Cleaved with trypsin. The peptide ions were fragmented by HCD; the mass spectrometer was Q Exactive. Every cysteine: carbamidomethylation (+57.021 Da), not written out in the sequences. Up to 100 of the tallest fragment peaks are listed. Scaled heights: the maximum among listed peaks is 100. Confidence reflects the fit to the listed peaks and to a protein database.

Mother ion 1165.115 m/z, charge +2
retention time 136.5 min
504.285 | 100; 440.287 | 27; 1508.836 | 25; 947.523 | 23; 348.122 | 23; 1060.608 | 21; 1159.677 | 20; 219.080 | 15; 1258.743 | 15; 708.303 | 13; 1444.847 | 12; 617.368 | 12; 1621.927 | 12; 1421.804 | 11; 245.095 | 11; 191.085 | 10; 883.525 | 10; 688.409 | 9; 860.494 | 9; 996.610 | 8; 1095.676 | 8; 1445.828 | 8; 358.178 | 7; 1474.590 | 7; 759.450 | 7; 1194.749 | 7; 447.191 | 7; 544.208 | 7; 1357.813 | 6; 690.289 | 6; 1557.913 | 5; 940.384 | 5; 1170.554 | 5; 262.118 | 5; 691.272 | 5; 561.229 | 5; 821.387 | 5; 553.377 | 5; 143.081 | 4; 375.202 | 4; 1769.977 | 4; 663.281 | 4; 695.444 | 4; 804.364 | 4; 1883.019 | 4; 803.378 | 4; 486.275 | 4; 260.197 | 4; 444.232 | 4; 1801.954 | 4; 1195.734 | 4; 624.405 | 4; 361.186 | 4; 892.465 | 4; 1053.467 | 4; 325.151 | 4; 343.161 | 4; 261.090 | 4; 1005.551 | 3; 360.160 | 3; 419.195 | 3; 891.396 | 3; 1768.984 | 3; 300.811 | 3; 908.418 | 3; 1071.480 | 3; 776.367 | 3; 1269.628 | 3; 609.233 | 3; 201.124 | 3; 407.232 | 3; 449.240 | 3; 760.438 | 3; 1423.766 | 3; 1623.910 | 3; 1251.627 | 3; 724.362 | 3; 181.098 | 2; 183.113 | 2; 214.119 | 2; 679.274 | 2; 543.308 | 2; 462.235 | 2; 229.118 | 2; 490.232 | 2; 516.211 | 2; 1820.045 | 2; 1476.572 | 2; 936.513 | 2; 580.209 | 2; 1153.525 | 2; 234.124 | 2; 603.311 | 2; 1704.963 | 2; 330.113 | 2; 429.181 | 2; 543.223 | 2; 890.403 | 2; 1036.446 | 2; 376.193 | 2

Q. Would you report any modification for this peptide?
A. Yes, the peptide is modified: oxidation on M19.

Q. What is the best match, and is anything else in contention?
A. SMEVNFLSYVVLSTAALPM(ox)LK, probability 99%

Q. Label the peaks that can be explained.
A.
504.285 → y4
440.287 → y4-CH4SO
1508.836 → y14
947.523 → y9
348.122 → b3
1060.608 → y10
1159.677 → y11
219.080 → b2
1258.743 → y12
708.303 → b6
1444.847 → y14-CH4SO
617.368 → y5
1621.927 → y15
1421.804 → y13
245.095 → internal-PM(ox)
191.085 → a2
883.525 → y9-CH4SO
688.409 → y6
860.494 → y8
996.610 → y10-CH4SO
1095.676 → y11-CH4SO
358.178 → internal-LPM(ox)
759.450 → y7
1194.749 → y12-CH4SO
447.191 → b4
544.208 → b5-NH3
1357.813 → y13-CH4SO
690.289 → b6-H2O
1170.554 → b10
262.118 → internal-NF
691.272 → b6-NH3
561.229 → b5
821.387 → b7
143.081 → internal-AA
375.202 → internal-NFL
1769.977 → y16 13C
695.444 → y7-CH4SO
804.364 → b7-NH3
1883.019 → y17
803.378 → b7-H2O
486.275 → y4-H2O
260.197 → y2
624.405 → y6-CH4SO
361.186 → internal-VNF
1053.467 → b9-H2O
325.151 → internal-EVN-H2O
343.161 → internal-EVN
261.090 → internal-ME
360.160 → internal-MEV
419.195 → a4
891.396 → b8-NH3
1768.984 → y16
908.418 → b8
1071.480 → b9
1269.628 → b11
201.124 → internal-LS
407.232 → y3
449.240 → internal-SYVV
183.113 → internal-LS-H2O
214.119 → internal-VN
462.235 → internal-NFLS
229.118 → internal-EV
490.232 → internal-EVNF
1153.525 → b10-NH3
234.124 → internal-NF-CO
330.113 → b3-H2O
429.181 → b4-H2O
543.223 → b5-H2O
890.403 → b8-H2O

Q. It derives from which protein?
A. 11-beta-hydroxysteroid dehydrogenase 1 (Hsd11b1, P16232), residues 135 to 155; number of other genes with the same peptide: 1.

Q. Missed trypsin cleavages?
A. None.

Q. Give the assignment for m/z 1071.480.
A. m/z 1071.480 is labelled b9, which refers to the first 9 residues (SMEVNFLSY), charge 1+.